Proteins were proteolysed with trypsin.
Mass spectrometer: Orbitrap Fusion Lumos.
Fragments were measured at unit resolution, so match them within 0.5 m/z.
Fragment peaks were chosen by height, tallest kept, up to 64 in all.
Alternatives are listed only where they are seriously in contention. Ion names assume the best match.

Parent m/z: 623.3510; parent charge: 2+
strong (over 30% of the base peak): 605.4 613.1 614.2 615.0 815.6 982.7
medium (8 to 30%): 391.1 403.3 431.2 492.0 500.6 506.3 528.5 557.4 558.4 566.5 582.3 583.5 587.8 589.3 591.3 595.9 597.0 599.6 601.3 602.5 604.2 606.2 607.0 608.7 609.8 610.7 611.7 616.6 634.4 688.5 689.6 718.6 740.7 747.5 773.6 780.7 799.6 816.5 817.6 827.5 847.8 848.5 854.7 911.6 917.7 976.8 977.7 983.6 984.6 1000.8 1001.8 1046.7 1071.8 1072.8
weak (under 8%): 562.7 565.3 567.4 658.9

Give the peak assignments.
506.3 is y4, 718.6 is y6 +VI, 847.8 is y7 +E, 976.8 is y8 +E, 528.5 is b4, 740.7 is b6 +VI, 827.5 is b7 +S, 1071.8 is b9 +PF, 500.6 is a4, 614.2 is prec-H2O 2+, 977.7 is y8 isotope

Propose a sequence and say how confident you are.
  IREEVISPFR [high]

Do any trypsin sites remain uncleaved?
The count is 1, after R2.

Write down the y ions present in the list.
y4, y6, y7 and y8.

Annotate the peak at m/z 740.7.
m/z 740.7 = b6; the first 6 residues (IREEVI), charge 1+.